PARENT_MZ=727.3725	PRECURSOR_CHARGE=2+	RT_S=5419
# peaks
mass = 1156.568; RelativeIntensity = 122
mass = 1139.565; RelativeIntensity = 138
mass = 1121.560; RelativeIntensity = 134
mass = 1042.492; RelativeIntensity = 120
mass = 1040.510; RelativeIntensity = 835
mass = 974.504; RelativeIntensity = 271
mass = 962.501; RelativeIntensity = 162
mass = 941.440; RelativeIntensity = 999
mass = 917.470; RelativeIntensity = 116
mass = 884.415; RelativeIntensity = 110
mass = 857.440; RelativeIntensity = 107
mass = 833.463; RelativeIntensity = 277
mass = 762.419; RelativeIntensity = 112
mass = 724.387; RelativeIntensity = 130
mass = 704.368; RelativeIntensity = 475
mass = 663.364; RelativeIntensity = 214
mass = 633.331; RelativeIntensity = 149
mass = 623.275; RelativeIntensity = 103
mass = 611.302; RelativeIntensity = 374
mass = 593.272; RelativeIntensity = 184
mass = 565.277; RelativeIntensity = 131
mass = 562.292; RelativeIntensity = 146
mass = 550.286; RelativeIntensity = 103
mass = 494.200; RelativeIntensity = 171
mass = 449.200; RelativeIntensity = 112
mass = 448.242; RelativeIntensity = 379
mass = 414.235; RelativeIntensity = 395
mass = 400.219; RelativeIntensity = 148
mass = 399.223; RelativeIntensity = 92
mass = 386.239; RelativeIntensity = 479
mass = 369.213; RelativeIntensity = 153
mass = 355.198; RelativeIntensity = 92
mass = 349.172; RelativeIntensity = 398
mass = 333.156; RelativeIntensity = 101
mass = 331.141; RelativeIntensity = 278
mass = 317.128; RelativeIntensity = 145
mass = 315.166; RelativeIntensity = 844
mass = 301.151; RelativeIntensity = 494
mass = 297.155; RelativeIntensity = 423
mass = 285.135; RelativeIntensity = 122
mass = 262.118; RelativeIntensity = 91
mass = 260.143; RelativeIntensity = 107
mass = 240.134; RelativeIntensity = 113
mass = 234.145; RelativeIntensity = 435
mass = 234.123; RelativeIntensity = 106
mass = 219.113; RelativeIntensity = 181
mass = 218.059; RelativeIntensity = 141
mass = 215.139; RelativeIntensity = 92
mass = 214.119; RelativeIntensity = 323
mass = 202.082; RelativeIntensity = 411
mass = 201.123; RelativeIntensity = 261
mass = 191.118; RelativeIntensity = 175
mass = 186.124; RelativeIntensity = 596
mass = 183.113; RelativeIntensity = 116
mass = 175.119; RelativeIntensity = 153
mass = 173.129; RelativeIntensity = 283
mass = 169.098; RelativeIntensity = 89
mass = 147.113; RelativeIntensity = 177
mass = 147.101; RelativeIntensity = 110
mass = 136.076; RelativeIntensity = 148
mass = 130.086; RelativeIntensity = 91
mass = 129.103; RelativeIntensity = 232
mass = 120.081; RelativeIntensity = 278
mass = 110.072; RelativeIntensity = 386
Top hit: ISNVVGC(cam)LYVDSK, very strong
Modifications: carbamidomethylation on C7
Elemental formula: C63H104N16O21S
Theoretical neutral mass: 1452.7283 Da
Mass error: +1.5 ppm
Matched intensity: 63%
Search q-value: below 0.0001
Source protein: AAA+ ATPase domain-containing protein (CHLRE_16g685450v5, A0A2K3CUR8)
Protein positions: 606-618
Neutral mass: 1452.730 Da
Residues the ladder does not order: I1-S2
Fragment ions:
- y1+, 147.113
- y2+, 234.145
- y3+, 349.172
- y4+, 448.242
- y5+, 611.302
- y6+, 724.387
- y7+, 884.415
- y8+, 941.440
- y9+, 1040.510
- b2+, 201.123
- b3+, 315.166
- b4+, 414.235
- y1-H2O+, 129.103
- y1-NH3+, 130.086
- y10-H2O+, 1121.560
- b2-H2O+, 183.113
- b3-H2O+, 297.155
- a2+, 173.129
- a4+, 386.239
- internal NV-CO, 186.124
- internal SN, 202.082
- internal NV, 214.119
- internal GC(cam), 218.059
- internal SNV, 301.151
- internal VGC(cam), 317.128
- internal GC(cam)L, 331.141
- internal SNVV, 400.219
- immonium Y, 136.076
Probably mixed in: AFNFGNVAAGATASR (2+), giving y1+ 175.119, b2+ 219.113, b3+ 333.156, y6+ 562.292, y7+ 633.331, y8+ 704.368, y11+ 974.504

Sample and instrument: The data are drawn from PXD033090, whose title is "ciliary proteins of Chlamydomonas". organism=Chlamydomonas reinhardtii. Experimental condition: strain: 21gr (CC-1690, mt+); genotype: wild type; material: cilia. The protease used was trypsin. Measured on Q Exactive HF (HCD).